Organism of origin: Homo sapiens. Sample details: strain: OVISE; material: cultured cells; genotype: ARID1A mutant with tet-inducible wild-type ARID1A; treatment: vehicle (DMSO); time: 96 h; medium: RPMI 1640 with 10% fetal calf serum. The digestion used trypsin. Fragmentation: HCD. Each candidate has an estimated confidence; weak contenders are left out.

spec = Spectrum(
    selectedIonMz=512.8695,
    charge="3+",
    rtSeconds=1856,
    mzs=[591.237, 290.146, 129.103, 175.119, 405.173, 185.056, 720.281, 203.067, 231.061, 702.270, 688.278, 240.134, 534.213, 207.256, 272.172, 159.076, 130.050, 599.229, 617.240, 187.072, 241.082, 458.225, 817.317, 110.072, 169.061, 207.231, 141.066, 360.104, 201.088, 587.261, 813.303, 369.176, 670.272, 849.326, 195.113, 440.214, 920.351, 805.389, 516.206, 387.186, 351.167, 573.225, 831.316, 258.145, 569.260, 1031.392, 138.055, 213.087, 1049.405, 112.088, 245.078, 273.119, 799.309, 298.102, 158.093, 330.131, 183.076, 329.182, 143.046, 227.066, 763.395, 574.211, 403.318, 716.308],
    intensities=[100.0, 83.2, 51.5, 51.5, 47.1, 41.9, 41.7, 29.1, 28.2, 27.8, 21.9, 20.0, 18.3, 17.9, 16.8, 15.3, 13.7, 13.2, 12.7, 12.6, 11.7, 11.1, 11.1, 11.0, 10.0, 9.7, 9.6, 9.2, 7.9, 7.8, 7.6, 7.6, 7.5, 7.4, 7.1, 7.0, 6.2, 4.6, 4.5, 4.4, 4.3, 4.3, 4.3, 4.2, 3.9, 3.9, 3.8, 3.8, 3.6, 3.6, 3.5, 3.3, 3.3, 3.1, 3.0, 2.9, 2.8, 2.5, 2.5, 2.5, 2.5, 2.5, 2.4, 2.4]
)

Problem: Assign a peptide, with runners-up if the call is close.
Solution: {"DDEKEAEEGEDDR": "99%"}

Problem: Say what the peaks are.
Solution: 112.088 Imm-R-NH3 | 158.093 y1-NH3 | 159.076 internal EG-CO | 169.061 internal EG-H2O | 175.119 y1 | 183.076 internal EA-H2O | 187.072 internal EG | 201.088 internal EA | 203.067 a2 | 227.066 internal DE-H2O | 231.061 b2 | 240.134 internal EK-H2O | 245.078 internal DE | 258.145 internal EK | 273.119 y2-NH3 | 290.146 y2 | 329.182 internal KEA | 330.131 internal EAE | 360.104 b3 | 369.176 internal EKE-H2O | 387.186 internal EKE | 405.173 y3 | 458.225 internal EKEA | 516.206 y4-H2O | 534.213 y4 | 573.225 y5-H2O | 574.211 y5-NH3 | 591.237 y5 | 599.229 b5-H2O | 617.240 b5 | 670.272 b6-H2O | 688.278 b6 | 702.270 y6-H2O | 720.281 y6 | 799.309 b7-H2O | 817.317 b7 | 831.316 y7-H2O | 849.326 y7 | 920.351 y8 | 1031.392 y9-H2O | 1049.405 y9

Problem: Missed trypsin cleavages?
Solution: missed=1; after K4.

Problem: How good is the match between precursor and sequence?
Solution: With a calculated m/z of 512.8693, the error comes to +0.5 ppm.

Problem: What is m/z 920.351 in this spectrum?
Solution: The peak at m/z 920.351 belongs to y8, i.e. the last 8 residues (AEEGEDDR), charge 1+.